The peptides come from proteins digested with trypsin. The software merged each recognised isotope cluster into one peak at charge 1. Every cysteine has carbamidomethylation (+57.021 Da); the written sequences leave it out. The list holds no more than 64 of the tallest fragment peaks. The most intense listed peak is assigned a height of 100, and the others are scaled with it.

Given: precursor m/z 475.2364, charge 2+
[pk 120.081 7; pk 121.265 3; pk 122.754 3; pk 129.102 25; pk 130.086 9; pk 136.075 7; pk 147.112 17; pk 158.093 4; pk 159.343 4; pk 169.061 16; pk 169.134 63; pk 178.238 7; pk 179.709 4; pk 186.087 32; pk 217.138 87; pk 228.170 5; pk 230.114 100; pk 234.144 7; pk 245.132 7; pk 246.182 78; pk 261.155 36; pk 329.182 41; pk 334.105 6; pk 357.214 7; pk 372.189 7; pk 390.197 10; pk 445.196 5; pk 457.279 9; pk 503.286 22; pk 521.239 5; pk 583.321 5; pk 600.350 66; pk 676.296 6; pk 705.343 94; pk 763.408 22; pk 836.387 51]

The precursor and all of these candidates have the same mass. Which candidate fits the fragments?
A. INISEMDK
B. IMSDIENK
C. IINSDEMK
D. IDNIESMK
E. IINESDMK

IMSDIENK, option B. Looking at matched b and y ions, we get 2 for A, 7 for B, 2 for C, 2 for D and 2 for E.

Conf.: very high
Interpreted peaks: 129.10 y1-H2O, 130.09 y1-NH3, 147.11 y1, 217.14 a2, 245.13 b2, 261.16 y2, 334.11 internal-MSD, 372.19 y3-H2O, 390.20 y3, 445.20 internal-SDIE, 503.29 y4, 705.34 y6, 836.39 y7